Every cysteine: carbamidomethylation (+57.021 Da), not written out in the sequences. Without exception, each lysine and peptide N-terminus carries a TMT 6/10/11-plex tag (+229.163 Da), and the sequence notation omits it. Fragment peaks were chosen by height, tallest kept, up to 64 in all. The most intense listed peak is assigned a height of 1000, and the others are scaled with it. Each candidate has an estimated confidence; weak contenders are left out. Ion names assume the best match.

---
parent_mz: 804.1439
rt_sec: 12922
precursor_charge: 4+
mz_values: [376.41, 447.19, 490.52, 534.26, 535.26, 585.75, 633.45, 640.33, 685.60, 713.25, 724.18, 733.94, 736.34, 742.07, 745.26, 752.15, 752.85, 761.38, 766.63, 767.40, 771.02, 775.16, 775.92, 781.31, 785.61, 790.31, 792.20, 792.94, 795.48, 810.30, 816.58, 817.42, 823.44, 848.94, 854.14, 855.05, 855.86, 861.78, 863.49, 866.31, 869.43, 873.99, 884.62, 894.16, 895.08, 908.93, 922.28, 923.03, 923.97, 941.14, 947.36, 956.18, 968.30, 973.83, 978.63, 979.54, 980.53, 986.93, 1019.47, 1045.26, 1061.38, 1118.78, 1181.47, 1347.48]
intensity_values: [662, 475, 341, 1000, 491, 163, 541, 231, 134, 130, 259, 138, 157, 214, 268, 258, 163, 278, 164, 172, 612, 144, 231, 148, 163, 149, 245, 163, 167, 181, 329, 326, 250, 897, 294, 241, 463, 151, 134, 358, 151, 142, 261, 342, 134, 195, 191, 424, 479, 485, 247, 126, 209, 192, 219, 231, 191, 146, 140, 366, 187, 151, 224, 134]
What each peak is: 376.41 y1; 447.19 y2; 534.26 y3; 633.45 y4; 978.63 y7; 685.60 y10(2+); 742.07 y11(2+); 968.30 y15(2+); 823.44 b5; 810.30 b12(2+); 866.31 b13(2+); 923.03 b14(2+); 1045.26 b16(2+); 1118.78 b17(2+); 1181.47 b9-H3PO4; 873.99 b14-H3PO4(2+); 795.48 a5
Rank 1: ESETFSDSS(+79.97)PIEIIDEFPTFVSAK
How sure: less likely
Other possibilities: ESETFS(+79.97)DSSPIEIIDEFPTFVSAK [less likely]; ESETFSDS(+79.97)SPIEIIDEFPTFVSAK [less likely]; ES(+79.97)ETFSDSSPIEIIDEFPTFVSAK [less likely]
Localization is not certain.
Protein: Reticulon-4 (Rtn4, Q99P72)
Position in protein: 831-854
Measured neutral mass: 3212.546 Da

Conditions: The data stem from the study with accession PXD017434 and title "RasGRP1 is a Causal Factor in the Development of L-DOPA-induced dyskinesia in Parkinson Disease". Derived from Mus musculus. Striatum lysed in RIPA, acetone precipitated, reduced/alkylated, trypsin digested, TMT labelled and pooled; phosphopeptides enriched with Fe-NTA; nanoLC on PepMap C18 (240 min gradient), Orbitrap Fusion SPS-MS3. Sample details: material: striatum; treatment: L-DOPA; extract: phosphopeptide enrichment (Fe-NTA). Enzyme: trypsin. Spectra were acquired by CID fragmentation; the instrument was Orbitrap Fusion. Fragment tolerance: 0.5 m/z.